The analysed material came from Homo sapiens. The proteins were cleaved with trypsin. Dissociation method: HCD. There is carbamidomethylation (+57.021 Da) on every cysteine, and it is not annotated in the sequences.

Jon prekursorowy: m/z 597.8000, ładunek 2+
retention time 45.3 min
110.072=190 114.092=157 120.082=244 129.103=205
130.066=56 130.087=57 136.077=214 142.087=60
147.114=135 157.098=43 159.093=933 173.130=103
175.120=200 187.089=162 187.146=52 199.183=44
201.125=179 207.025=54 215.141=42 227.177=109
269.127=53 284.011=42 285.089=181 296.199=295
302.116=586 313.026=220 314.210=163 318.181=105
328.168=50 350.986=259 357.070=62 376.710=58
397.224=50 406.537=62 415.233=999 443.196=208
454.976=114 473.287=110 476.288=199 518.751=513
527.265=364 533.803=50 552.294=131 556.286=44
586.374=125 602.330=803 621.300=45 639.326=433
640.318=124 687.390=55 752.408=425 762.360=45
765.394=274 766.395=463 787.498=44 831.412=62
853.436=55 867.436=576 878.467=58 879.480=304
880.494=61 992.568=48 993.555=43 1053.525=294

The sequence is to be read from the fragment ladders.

Precursor record: m/z 597.8000 | charge 2+ | neutral mass 1193.585 Da.

The y ions, taken from the C-terminus, build up from water plus a proton (19.018):
y1 147.114: +128.096 = K
y3 318.181: +171.067 = possibly G + N
y4 415.233: +97.052 = P
y5 552.294: +137.061 = H
y6 639.326: +87.032 = S
y7 752.408: +113.082 = L/I
y8 867.436: +115.028 = D
y9 1053.525: +186.089 = W
From the final y ion to the full peptide (MH+): 141.07 = V with the terminal +42.01

Start at 1.007 (a proton) and follow the b series from the N-terminus:
b1 142.087: +141.080 = V with the terminal +42.01
b2 328.168: +186.081 = W
b3 443.196: +115.028 = D
b4 556.286: +113.090 = L/I

Sequence with mass gaps: [+42.0106]-VWDLSHP[gap 171.067]K. Leu and Ile weigh the same, so both are written L.

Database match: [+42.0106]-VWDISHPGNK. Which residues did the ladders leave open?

- GN: calculated 171.064, observed 171.067
Calculated mass 1193.583 Da; observed 1193.585 Da.

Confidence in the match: highly likely, 90%
Peak assignments: 110.07 [immonium H]; 114.09 [a1]; 129.10 [y1-H2O]; 130.09 [y1-NH3]; 142.09 [b1]; 147.11 [y1]; 159.09 [immonium W]; 173.13 [internal IS-CO]; 201.13 [internal IS]; 269.13 [internal PGN]; 302.12 [internal WD]; 318.18 [y3]; 328.17 [b2]; 376.71 [y7++]; 397.22 [y4-H2O]; 415.23 [y4]; 443.20 [b3]; 518.75 [y9-NH3++]; 527.27 [y9++]; 552.29 [y5]; 556.29 [b4]; 639.33 [y6]; 752.41 [y7]; 762.36 [b6-H2O]; 867.44 [y8]; 1053.53 [y9]